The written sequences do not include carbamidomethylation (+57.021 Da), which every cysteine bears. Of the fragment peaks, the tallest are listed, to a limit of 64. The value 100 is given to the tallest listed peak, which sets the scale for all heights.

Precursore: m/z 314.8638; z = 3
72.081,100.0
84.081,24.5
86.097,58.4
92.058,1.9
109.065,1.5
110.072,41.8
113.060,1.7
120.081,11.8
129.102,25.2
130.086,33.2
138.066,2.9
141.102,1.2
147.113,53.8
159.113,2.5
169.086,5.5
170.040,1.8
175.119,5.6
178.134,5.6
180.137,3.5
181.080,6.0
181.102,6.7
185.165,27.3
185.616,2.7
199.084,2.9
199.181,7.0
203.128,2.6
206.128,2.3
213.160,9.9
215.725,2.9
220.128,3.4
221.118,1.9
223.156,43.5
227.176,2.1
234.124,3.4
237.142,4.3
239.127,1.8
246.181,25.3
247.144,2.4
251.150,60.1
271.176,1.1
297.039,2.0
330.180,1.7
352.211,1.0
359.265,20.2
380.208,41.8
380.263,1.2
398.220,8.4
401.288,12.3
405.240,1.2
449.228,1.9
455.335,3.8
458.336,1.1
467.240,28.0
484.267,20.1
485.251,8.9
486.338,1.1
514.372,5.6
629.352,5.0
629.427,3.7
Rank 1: HLFSVLVK [firm]
Mods: none; Share of listed intensity explained: 82%; Cleavages seen: 6 of 7; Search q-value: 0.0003; Protein match: Chitinase-like protein 3 (Chil3, O35744); Organism: Mus musculus
Labelled peaks:
mz,ion
72.081,immonium V
84.081,immonium K-NH3
86.097,immonium L/I
110.072,immonium H
120.081,immonium F
129.102,y1-H2O
130.086,y1-NH3
147.113,y1
180.137,y3++
185.165,VL-CO internal
213.160,VL internal
223.156,a2
234.124,b4-H2O++
246.181,y2
251.150,b2
359.265,y3
380.208,b3-H2O
398.220,b3
458.336,y4
467.240,b4-H2O
485.251,b4

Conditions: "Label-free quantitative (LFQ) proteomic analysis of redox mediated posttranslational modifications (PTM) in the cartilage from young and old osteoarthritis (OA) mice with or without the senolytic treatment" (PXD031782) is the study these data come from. Species sampled: Mus musculus. The sample: strain: C57BL/6; material: knee joint cartilage; health: osteoarthritis (anterior cruciate ligament transection). The digest was prepared with trypsin. The spectra were recorded on Q Exactive HF.